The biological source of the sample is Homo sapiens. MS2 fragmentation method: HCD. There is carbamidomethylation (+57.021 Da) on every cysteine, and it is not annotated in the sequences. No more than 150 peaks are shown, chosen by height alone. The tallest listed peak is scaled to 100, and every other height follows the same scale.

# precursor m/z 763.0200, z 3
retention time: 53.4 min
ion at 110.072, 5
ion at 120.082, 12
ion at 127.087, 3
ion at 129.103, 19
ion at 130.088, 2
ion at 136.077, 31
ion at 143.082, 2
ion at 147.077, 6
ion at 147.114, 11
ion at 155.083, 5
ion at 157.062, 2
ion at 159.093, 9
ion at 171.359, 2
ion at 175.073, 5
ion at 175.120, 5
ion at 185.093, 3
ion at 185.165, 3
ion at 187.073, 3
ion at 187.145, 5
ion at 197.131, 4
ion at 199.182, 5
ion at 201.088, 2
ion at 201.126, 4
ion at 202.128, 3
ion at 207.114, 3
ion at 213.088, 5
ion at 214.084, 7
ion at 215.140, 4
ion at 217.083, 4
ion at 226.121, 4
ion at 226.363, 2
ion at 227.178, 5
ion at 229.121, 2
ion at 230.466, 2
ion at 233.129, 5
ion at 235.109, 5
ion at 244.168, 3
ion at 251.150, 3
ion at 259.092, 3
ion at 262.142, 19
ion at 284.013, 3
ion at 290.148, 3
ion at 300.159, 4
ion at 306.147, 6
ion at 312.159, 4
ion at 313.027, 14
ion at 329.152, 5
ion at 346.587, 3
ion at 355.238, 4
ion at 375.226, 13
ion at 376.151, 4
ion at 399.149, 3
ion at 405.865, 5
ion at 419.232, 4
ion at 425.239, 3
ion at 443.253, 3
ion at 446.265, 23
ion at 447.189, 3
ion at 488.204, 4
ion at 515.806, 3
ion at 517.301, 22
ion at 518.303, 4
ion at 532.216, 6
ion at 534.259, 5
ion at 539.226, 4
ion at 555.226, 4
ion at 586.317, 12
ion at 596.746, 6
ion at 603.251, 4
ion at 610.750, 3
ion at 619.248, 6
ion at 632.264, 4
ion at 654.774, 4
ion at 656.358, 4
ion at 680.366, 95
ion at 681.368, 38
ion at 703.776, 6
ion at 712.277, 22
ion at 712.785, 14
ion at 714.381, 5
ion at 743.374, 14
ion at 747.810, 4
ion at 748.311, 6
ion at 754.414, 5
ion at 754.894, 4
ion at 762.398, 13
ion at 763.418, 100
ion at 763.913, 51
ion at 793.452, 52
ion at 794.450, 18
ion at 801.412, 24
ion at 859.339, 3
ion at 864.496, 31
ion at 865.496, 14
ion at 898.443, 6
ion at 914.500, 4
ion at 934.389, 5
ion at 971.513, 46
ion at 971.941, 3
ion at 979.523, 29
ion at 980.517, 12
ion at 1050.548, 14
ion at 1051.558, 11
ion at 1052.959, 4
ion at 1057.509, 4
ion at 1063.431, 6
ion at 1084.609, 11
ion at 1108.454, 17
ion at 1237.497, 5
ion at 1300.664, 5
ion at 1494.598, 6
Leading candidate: SSGPYEKDDEEADAIYAALDK, probability 99%
Formula: C98H147N23O40; Mass error: +9.0 ppm; Protein match: Pre-mRNA-processing factor 6 (PRPF6, O94906); Residues: 90-110; Taxon: Homo sapiens
Assigned peaks: 147.11 is y(1); 262.14 is y(2); 375.23 is y(3); 446.27 is y(4); 517.30 is y(5); 680.37 is y(6); 793.45 is y(7); 864.50 is y(8); 979.52 is y(9); 1050.55 is y(10); 175.07 is b(2); 329.15 is b(4); 1108.45 is b(10); 1237.50 is b(11); 619.25 is b(11)^2; 654.77 is b(12)^2; 712.28 is b(13)^2; 1494.60 is b(14); 747.81 is b(14)^2; 129.10 is y(1)-18; 130.09 is y(1)-17; 157.06 is b(2)-18; 214.08 is b(3)-18; 603.25 is b(6)-18; 703.78 is b(13)-17^2; 147.08 is a(2); 127.09 is int. GP-28; 143.08 is int. AA; 155.08 is int. GP; 187.07 is int. AD; 201.09 is int. EA; 201.13 is int. LD-28; 207.11 is int. YA-28; 229.12 is int. LD; 235.11 is int. YA; 259.09 is int. EE; 300.16 is int. DAI; 306.15 is int. YAA; 419.23 is int. AIYA; 447.19 is int. GPYE; 488.20 is int. EKDD; 136.08 is Imm-Y; 518.30 is y(5)+i; 681.37 is y(6)+i; 712.79 is b(13)^2+i; 748.31 is b(14)^2+i; 794.45 is y(7)+i; 865.50 is y(8)+i; 1051.56 is y(10)+i